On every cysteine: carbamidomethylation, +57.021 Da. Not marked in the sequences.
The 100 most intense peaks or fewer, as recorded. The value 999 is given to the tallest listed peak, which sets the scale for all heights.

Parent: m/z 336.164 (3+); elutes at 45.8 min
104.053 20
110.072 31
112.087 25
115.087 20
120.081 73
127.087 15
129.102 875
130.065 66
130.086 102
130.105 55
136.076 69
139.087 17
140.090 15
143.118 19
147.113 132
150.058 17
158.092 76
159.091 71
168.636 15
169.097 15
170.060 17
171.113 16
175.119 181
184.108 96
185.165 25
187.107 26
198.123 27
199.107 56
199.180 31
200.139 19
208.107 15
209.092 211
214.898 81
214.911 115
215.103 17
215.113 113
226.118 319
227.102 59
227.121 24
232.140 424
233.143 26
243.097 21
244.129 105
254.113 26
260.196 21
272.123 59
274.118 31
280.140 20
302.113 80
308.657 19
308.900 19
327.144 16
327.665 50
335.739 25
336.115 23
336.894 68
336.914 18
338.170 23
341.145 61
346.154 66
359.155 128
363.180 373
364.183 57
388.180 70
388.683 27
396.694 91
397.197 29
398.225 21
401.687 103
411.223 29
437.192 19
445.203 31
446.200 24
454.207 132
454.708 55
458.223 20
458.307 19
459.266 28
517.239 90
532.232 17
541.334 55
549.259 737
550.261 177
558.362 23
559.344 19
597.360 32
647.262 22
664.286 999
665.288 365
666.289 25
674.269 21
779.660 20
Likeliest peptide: VDKDWMGR
ID confidence: confident, 99%
Modified residues: none
Calculated mass: 1005.4702 Da
Intensity explained: 55%
Cleavages seen: 7 of 7
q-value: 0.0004
Stretches of unproven order: none
Labelled peaks:
175.119 → y1 +R
232.140 → y2 +G
363.180 → y3 +M
549.259 → y4 +W
664.286 → y5 +D
396.694 → y6++ +K
454.207 → y7++ +D
215.103 → b2 +VD
458.223 → b4 +KD
158.092 → y1-NH3
215.113 → y2-NH3
346.154 → y3-NH3
532.232 → y4-NH3
647.262 → y5-NH3
445.203 → y7-H2O++
187.107 → a2
244.129 → int. DK
274.118 → int. DW-CO
302.113 → int. DW
359.155 → int. DKD
104.053 → imm. M
112.087 → imm. R-NH3
159.091 → imm. W
233.143 → y2 iso1
364.183 → y3 iso1
397.197 → y6++ iso1
454.708 → y7++ iso1
550.261 → y4 iso1
665.288 → y5 iso1
666.289 → y5 iso2

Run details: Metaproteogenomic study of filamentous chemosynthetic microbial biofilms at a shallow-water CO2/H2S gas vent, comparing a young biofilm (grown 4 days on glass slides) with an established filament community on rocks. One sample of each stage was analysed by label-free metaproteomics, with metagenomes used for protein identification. Enzyme used for proteolysis: trypsin.